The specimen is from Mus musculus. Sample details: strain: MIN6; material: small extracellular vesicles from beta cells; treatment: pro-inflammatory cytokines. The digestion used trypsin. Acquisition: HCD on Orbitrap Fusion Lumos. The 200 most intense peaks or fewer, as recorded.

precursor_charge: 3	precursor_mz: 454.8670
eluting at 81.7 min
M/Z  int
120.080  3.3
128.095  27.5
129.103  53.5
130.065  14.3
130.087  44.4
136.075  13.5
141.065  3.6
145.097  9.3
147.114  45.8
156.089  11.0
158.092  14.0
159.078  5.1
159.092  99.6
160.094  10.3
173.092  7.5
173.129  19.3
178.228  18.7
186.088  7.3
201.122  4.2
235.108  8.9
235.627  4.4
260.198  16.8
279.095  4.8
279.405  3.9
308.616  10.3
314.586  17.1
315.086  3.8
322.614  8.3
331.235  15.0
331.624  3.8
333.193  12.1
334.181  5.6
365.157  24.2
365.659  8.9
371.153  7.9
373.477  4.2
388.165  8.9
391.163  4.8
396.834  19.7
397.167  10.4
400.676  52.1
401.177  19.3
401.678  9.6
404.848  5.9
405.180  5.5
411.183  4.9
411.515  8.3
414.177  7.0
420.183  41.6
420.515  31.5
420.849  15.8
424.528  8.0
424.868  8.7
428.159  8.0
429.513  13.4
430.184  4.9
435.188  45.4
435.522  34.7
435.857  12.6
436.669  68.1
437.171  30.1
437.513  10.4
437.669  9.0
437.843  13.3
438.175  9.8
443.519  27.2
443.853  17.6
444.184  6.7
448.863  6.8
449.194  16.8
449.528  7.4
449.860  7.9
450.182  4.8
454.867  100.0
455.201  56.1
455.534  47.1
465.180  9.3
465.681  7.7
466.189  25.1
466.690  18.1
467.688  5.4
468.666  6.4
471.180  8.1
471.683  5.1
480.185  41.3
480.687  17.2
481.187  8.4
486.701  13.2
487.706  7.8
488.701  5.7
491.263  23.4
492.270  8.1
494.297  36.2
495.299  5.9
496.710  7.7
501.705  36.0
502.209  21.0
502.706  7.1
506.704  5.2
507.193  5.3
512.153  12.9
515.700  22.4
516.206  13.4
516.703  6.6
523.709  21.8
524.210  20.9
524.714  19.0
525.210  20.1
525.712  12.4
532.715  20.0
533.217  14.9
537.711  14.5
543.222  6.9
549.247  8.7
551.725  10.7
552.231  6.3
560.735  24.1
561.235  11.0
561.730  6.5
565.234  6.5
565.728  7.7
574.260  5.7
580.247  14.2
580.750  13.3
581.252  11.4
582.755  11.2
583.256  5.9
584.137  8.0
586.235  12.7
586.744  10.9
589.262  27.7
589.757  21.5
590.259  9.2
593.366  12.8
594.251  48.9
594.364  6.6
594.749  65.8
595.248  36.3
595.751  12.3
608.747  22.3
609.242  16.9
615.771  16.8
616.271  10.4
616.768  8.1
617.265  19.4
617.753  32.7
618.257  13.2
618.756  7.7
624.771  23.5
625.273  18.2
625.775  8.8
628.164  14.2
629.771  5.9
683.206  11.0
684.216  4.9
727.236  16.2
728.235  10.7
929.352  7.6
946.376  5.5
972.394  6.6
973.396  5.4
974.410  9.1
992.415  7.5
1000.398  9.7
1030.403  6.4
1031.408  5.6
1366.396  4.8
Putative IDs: {"NALFC[+57.0215]LDSAWK, carrying a calcium ion in place of two protons (+37.947 Da) at an undetermined site": "90%"}
From protein: Alpha-2-macroglobulin (A2M, Q7SIH1) | Taxon: Bos taurus
Matched peaks: 120.080 imm. F | 129.103 y1-H2O+ | 130.087 y1-NH3+ | 147.114 y1+ | 158.092 a2+ | 159.092 imm. W | 160.094 imm. W 13C | 186.088 b2+ | 333.193 y2+ | 448.863 precursor-H2O+++ | 449.194 precursor-NH3+++ | 449.528 precursor-NH3+++ 13C | 449.860 precursor-NH3+++ 13C2 | 454.867 precursor+++ | 455.201 precursor+++ 13C | 455.534 precursor+++ 13C2 | 491.263 y4+ | 492.270 y4+ 13C | 523.709 y8-H2O++ | 524.210 y8-H2O++ 13C | 524.714 y8-H2O++ 13C2 | 532.715 y8++ | 533.217 y8++ 13C | 580.247 y9-H2O++ | 580.750 y9-H2O++ 13C | 581.252 y9-H2O++ 13C2 | 589.262 y9++ | 615.771 y10-H2O++ | 616.271 y10-H2O++ 13C | 616.768 y10-H2O++ 13C2 | 624.771 y10++ | 625.273 y10++ 13C | 625.775 y10++ 13C2 | 1030.403 b9+ | 1031.408 b9+ 13C